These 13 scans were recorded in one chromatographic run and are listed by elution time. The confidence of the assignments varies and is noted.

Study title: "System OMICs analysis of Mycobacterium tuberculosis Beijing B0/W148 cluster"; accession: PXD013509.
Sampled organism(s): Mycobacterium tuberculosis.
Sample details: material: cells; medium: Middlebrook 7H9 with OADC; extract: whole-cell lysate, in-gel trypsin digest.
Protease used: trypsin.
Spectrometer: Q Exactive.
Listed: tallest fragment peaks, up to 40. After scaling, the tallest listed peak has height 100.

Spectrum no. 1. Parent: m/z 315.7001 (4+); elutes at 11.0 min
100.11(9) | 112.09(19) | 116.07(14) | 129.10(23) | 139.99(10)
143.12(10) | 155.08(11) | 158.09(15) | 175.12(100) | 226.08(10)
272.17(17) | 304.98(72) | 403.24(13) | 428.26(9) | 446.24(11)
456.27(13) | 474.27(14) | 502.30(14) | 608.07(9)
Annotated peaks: nothing assigned
Match: no reliable match

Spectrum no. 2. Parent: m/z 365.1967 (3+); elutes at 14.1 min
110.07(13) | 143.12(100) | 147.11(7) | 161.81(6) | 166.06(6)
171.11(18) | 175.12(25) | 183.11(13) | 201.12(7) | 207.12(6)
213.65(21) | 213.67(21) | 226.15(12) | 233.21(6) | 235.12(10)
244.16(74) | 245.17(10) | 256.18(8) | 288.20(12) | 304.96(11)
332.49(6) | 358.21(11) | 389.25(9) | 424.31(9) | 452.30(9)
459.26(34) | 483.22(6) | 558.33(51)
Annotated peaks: nothing assigned
Match: no reliable match

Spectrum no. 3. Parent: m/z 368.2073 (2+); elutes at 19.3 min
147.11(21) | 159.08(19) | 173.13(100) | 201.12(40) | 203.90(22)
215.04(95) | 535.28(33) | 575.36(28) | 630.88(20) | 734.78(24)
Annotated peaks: nothing assigned
Match: unidentified

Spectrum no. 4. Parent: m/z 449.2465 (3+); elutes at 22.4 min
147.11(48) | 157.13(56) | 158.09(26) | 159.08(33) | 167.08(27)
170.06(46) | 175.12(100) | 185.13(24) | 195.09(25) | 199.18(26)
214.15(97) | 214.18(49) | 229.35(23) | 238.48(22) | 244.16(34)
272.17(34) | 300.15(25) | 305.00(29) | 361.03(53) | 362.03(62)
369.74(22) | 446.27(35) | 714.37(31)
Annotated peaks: nothing assigned
Match: unidentified

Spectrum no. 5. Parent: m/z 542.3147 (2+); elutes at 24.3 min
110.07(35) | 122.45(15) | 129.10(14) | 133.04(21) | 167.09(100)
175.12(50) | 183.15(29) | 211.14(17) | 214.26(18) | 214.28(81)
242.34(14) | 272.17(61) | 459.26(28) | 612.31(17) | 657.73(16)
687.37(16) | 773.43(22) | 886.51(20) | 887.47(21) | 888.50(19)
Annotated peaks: nothing assigned
Match: no reliable match

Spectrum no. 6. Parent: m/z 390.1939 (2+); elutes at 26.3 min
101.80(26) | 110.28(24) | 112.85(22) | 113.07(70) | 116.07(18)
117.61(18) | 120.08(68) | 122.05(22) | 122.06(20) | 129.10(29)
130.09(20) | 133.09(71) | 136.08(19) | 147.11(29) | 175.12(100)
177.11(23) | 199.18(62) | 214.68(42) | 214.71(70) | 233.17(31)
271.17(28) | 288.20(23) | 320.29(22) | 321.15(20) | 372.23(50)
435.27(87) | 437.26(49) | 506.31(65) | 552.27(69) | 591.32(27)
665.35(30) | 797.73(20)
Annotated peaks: nothing assigned
Match: unassigned

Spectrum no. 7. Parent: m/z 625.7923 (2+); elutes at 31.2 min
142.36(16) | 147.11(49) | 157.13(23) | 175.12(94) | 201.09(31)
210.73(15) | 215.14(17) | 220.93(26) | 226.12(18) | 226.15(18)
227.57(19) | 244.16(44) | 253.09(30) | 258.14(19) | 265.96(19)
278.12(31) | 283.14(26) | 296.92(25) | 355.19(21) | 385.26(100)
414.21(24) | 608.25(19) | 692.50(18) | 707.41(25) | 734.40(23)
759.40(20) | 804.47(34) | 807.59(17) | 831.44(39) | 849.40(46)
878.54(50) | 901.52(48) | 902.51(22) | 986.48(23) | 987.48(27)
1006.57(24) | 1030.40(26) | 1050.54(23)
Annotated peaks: nothing assigned
Match: no reliable match

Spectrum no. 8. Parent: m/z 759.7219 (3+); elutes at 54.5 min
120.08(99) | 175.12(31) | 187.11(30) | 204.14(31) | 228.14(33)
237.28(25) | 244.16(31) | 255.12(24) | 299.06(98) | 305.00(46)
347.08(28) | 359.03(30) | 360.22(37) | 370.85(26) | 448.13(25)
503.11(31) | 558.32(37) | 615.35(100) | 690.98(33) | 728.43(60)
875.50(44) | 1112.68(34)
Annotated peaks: nothing assigned
Match: unknown
Seems to contain ions of: AGVSDPNRPTGAFMFLGPTGVGK [z=3] - y2 204.14, b3 228.14, y6 558.32, y7 615.35, y8 728.43, y9 875.50

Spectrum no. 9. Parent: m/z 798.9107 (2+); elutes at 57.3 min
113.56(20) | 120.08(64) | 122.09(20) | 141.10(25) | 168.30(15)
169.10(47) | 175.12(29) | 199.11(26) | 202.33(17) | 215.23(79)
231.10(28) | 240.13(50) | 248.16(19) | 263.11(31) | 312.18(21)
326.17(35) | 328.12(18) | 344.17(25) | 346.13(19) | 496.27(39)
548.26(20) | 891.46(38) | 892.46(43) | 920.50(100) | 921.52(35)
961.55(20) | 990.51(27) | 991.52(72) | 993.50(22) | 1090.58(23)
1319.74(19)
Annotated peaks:
ion	m/z
y2	248.16
y4	496.27
y8	920.50
b2	263.11
internal-PEV	326.17
imm F	120.08
Match: FDTELAPEVVTFTK [more likely than not, 65%]

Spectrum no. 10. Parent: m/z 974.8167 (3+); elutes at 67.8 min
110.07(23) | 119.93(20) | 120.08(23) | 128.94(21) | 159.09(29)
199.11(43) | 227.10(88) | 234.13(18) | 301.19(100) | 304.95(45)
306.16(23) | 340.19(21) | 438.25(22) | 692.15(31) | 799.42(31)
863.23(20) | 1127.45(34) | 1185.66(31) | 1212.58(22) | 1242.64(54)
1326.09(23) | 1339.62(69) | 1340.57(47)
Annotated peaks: nothing assigned
Match: unassigned

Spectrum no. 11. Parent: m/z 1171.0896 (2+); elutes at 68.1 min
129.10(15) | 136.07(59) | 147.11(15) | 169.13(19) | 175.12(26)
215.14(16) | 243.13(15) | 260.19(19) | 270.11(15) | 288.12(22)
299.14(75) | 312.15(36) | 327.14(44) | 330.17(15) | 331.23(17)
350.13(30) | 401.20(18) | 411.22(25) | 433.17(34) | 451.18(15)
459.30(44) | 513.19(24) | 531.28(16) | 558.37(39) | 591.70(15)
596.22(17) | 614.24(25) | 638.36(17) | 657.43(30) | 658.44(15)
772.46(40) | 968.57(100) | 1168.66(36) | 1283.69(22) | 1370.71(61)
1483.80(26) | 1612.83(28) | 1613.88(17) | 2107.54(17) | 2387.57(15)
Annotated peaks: nothing assigned
Match: unknown

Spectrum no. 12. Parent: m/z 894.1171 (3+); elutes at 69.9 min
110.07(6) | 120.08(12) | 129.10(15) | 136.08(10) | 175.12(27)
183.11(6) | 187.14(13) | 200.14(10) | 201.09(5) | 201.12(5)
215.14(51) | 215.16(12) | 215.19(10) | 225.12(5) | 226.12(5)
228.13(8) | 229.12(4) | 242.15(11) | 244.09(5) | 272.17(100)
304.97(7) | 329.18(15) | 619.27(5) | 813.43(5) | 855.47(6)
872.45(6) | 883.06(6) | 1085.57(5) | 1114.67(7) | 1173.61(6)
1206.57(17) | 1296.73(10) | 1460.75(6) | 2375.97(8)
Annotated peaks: nothing assigned
Match: no confident match

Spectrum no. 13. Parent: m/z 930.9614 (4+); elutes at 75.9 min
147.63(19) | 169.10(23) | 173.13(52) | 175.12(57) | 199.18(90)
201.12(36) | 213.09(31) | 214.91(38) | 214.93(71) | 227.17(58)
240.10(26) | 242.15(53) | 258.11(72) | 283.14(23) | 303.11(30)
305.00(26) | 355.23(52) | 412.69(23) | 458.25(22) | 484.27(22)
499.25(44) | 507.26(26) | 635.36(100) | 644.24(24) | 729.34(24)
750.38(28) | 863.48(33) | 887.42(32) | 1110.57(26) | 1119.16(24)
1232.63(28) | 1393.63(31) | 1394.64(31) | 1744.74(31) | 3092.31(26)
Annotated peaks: nothing assigned
Match: unassigned